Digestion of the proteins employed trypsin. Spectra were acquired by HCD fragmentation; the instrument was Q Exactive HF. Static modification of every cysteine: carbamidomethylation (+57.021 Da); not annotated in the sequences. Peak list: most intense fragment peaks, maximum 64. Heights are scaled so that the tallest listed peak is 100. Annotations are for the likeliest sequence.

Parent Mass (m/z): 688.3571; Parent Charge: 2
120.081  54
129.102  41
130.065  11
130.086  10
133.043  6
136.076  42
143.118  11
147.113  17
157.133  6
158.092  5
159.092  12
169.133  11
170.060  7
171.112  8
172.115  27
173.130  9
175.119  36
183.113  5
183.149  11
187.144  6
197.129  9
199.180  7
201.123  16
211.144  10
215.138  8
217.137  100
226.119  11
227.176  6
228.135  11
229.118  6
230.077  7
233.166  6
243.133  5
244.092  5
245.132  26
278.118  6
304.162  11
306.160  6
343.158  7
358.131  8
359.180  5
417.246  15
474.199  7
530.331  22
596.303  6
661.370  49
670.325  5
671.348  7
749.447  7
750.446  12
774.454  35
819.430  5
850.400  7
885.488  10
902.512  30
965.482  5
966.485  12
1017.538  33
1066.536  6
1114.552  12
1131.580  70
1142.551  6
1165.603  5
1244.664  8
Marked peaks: y1-17 (158.092), y1 (175.119), internal LL-28 (199.180), internal LE-28 (215.138), a2 (217.137), internal LL (227.176), internal LN (228.135), internal ND (230.077), internal LE (243.133), internal DQ (244.092), b2 (245.132), y2 (304.162), internal LND (343.158), b3 (359.180), y3 (417.246), b4 (474.199), y4 (530.331), y5 (661.370), y6 (774.454), y7-17 (885.488), y7 (902.512), y8 (1017.538), y9-17 (1114.552), y9 (1131.580), y10 (1244.664)
Sequences that fit:
- MLNDQLMLLER - strong, 95%
Modified residues: none
Molecular formula: C58H102N16O18S2
Cleavages seen: 10 of 10
Observed mass: 1374.700 Da
Residues whose order the peaks leave open: none